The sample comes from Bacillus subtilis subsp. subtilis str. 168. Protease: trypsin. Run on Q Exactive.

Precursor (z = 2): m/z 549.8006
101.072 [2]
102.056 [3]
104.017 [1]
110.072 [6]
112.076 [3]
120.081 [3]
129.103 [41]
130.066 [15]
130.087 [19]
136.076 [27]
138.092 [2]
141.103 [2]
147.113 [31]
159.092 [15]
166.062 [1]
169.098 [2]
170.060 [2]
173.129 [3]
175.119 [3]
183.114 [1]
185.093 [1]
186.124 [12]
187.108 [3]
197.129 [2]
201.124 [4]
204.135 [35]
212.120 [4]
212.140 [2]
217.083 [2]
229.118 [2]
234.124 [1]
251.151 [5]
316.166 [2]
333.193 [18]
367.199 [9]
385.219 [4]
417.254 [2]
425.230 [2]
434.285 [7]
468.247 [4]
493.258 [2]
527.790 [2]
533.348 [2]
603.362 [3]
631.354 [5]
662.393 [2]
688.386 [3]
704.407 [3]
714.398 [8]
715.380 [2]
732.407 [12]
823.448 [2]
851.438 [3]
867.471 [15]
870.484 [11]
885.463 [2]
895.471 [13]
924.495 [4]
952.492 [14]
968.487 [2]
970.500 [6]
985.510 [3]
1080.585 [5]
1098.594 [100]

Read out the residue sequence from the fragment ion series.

A neutral mass of 1097.587 Da follows from the precursor at m/z 549.8006 with charge 2+.

y fragments, read from the C-terminus, starting with one water and one proton (19.018):
y1 147.113: +128.095 = K
y2 204.135: +57.022 = G
y3 367.199: +163.064 = Y
y4 468.247: +101.048 = T
y? 870.484: +402.237 = an unresolved gap
y? 985.510: +115.026 = D
From the last y ion to the intact peptide (MH+): 113.08 = L/I

b ions, from the N-terminus, starting at a proton (1.007):
b2 229.118: +228.111 = a gap that may be D + L/I, or E + V, or M + P (this step gives no order)
b3 385.219: +156.101 = R
b5 631.354: +246.135 = a gap that may be F + V (this step gives no order)
b6 732.407: +101.053 = T
b7 895.471: +163.064 = Y
b8 952.492: +57.021 = G
Last b ion to whole peptide (MH+, less water): 128.09 = K

From these steps alone: LDR[gap 246.135]TYGK. I and L are not distinguished.

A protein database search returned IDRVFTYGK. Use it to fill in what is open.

VF accounts for the 246.135 gap (calc. 246.137).
The whole peptide comes to 1097.587 Da, against 1097.587 measured.

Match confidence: confident
Matched peaks:
y1: 147.11
y2: 204.14
y3: 367.20
y4: 468.25
y7: 870.48
y8: 985.51
y8++: 493.26
b2: 229.12
b3: 385.22
b5: 631.35
b6: 732.41
b7: 895.47
b8: 952.49
y1-H2O: 129.10
y1-NH3: 130.09
y2-H2O: 186.12
y2-NH3: 187.11
y8-NH3: 968.49
b6-H2O: 714.40
b6-NH3: 715.38
a2: 201.12
a5: 603.36
a6: 704.41
a7: 867.47
a8: 924.50
precursor: 1098.59
F immonium: 120.08
Y immonium: 136.08